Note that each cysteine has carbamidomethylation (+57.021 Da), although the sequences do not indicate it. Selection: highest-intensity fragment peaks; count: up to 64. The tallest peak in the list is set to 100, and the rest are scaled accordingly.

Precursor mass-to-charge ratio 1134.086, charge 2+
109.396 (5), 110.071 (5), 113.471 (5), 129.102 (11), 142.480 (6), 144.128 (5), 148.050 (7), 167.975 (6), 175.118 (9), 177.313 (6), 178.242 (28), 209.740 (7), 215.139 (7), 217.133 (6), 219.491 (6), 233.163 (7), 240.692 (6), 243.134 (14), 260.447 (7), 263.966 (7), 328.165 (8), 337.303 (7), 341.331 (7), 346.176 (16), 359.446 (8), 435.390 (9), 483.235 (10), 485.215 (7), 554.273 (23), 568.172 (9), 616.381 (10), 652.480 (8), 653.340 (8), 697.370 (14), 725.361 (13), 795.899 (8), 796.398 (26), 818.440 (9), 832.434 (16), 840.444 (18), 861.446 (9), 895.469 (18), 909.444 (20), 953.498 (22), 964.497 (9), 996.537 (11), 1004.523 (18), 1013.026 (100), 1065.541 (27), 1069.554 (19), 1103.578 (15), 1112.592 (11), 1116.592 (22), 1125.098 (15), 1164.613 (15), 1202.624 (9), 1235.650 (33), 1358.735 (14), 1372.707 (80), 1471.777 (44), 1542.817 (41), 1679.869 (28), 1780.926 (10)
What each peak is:
  909.44 y_8
  1065.54 y_9
  1164.61 y_10
  1235.65 y_11
  1372.71 y_12
  1471.78 y_13
  1542.82 y_14
  1679.87 y_15
  840.44 y_15++
  1780.93 y_16
  964.50 y_17++
  1013.03 y_18++
  243.13 b_2
  725.36 b_6
  796.40 b_7
  895.47 b_8
  1202.62 b_11
  1358.74 b_12
  953.50 b_17++
  215.14 a_2
  697.37 a_6
  328.17 internal PFT-H2O
  346.18 internal PFT
  483.24 internal PFTH
  554.27 internal PFTHA
  653.34 internal PFTHAV
  110.07 H immonium
Interpretation: IEPFTHAVHAVRPHQGQIET 99%
Theoretical neutral mass: 2266.1607 Da | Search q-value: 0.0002 | Observed mass: 2266.157 Da | Termini: one end was not made by the enzyme

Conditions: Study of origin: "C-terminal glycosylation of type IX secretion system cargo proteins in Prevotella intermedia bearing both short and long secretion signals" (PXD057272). Taxon: Prevotella intermedia ATCC 25611 = DSM 20706. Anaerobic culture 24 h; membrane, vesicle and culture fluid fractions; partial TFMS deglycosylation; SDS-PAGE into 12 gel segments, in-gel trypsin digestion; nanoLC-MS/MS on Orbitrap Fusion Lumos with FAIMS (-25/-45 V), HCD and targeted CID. The sample: strain: ATCC 25611; medium: brain-heart infusion and tryptic soy broth with hemin, vitamin K and cysteine; time: 24 h growth. Protease for the digest: trypsin. Instrument = Orbitrap Fusion Lumos.